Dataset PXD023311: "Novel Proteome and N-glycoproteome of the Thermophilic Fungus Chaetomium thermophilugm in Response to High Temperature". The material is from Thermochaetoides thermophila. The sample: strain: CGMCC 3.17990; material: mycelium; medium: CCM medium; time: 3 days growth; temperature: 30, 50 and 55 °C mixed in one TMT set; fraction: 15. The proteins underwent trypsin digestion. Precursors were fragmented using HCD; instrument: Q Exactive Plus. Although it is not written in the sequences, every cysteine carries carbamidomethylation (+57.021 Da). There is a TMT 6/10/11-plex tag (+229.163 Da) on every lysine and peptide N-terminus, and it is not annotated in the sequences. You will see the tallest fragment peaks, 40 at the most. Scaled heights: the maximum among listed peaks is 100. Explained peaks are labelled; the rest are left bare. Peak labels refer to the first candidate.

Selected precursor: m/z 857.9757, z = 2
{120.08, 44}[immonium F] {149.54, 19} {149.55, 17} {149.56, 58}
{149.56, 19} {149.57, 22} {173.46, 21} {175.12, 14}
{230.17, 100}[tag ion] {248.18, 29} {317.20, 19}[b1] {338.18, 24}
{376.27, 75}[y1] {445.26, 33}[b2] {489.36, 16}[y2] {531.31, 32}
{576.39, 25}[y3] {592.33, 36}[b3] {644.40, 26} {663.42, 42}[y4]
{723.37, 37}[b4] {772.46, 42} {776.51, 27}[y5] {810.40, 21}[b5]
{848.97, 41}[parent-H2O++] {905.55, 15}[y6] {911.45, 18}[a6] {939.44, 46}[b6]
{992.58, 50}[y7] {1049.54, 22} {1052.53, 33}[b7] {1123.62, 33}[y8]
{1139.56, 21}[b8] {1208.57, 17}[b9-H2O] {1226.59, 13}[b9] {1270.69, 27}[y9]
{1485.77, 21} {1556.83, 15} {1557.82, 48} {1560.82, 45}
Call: SQFMSEISSLK [99%]
Chemical formula: C70[13C]8H129N15[15N]2O23S; Matched intensity: 63%; Backbone bonds with an ion: 10 of 10; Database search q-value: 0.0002; Stretches of unproven order: none